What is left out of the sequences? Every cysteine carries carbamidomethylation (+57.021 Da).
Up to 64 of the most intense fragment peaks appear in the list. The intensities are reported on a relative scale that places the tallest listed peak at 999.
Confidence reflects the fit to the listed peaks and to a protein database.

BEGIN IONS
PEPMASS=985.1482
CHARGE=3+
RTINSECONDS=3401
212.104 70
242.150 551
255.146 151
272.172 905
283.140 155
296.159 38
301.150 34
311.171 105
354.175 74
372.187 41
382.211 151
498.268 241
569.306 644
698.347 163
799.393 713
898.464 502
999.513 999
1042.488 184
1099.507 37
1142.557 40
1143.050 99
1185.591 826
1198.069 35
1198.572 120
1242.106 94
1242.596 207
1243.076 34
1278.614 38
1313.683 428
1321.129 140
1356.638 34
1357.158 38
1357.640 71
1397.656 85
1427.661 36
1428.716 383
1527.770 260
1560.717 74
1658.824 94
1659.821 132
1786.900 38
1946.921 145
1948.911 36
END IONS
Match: VAAASAAQSLHCQMVDKWTVTEAPEPR
ID confidence: 99%
Modified residues: only the fixed ones
Formula: C126H201N37O41S2
Monoisotopic mass: 2952.4222 Da
Matched intensity: 86%
Bonds covered: 19 of 26
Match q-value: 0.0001
Matched peaks: 272.172 [y2] | 498.268 [y4] | 569.306 [y5] | 698.347 [y6] | 799.393 [y7] | 898.464 [y8] | 999.513 [y9] | 1185.591 [y10] | 1313.683 [y11] | 1428.716 [y12] | 1527.770 [y13] | 1658.824 [y14] | 1786.900 [y15] | 1946.921 [y16] | 1042.488 [y17++] | 1142.557 [y19++] | 1242.106 [y21++] | 1321.129 [y23++] | 1356.638 [y24++] | 242.150 [b3] | 255.146 [y2-NH3] | 1198.069 [y20-NH3++] | 382.211 [b5-H2O] | 301.150 [int. AAAS] | 1143.050 [y19++ iso1] | 1659.821 [y14 iso1]

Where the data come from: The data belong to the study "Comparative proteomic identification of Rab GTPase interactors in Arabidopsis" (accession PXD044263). Sample: Arabidopsis thaliana. Experimental condition: strain: Col-0; material: roots; treatment: naphthyl acetic acid; dose: 5 µM; time: 3 days after treatment (17 days growth); medium: 0.3x Murashige and Skoog, 1% sucrose, liquid; extract: anti-GFP co-immunoprecipitation of crosslinked microsomes. Protease used: trypsin. Analysis was carried out on Q Exactive.